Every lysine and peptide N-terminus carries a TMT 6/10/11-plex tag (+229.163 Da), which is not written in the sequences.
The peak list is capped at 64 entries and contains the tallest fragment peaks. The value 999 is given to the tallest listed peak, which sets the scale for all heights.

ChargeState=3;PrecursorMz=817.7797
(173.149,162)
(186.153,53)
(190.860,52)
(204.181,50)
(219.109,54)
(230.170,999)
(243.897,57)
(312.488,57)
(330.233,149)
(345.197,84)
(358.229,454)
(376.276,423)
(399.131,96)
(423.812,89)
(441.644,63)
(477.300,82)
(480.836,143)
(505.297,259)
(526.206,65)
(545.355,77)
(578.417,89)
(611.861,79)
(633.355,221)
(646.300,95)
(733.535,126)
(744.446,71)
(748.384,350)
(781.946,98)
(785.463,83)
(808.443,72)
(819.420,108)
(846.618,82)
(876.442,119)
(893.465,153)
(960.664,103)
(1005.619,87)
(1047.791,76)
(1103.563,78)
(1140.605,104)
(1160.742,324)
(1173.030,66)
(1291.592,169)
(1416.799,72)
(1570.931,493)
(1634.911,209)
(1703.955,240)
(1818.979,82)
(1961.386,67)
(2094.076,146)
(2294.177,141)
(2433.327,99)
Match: QFQDAGH(+15.99)FDAENIKK (0.70)
Measured neutral mass: 2450.317 Da
Assigned peaks:
| m/z | ion |
|---|---|
| 230.170 | cleaved tag |
| 358.229 | b(1)+ |
| 376.276 | y(1)+ |
| 748.384 | b(4)+ |
| 1160.742 | y(6)+ |
| 505.297 | b(2)+ |
| 1703.955 | y(11)+ |
| 633.355 | b(3)+ |
| 1291.592 | b(9)+ |
| 330.233 | a(1)+ |
| 480.836 | y(4)++ |
| 733.535 | y(2)+ |
| 876.442 | b(6)+ |
| 819.420 | b(5)+ |
| 960.664 | y(4)+ |
| 646.300 | b(9)++ |
| 423.812 | y(3)++ |
| 1818.979 | y(12)+ |
| 846.618 | y(3)+ |
| 477.300 | a(2)+ |
| 545.355 | y(5)++ |
| 808.443 | y(10)-NH3++ |

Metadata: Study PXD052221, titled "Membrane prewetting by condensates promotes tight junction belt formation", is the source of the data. Organism of origin: Canis lupus familiaris. Sample details: strain: MDCK-II. Enzyme: trypsin. Source instrument: Orbitrap Fusion Lumos.